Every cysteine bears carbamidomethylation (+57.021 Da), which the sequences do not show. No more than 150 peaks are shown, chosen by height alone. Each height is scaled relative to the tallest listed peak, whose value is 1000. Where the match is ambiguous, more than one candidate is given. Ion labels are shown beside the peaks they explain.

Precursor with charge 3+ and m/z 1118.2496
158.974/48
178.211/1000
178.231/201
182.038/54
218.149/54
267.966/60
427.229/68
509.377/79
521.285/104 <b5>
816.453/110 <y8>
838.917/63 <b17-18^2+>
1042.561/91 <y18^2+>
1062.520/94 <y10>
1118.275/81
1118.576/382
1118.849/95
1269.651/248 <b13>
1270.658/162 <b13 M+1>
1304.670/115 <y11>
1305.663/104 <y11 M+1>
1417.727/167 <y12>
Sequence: LAQAHPAGPPTLDPVNDLQLK(+114.04)DMSVVEGGLR, 60%
Measured neutral mass: 3351.727 Da

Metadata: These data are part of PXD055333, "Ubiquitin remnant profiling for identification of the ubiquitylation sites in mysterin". The sample originates from Homo sapiens. Sample conditions: strain: HEK293T; material: cells; genotype: mysterin RING finger mutant (H4014N) overexpression; extract: K-ε-GG ubiquitin remnant peptide enrichment. The protease used was trypsin. Acquired on Orbitrap Fusion Lumos with HCD.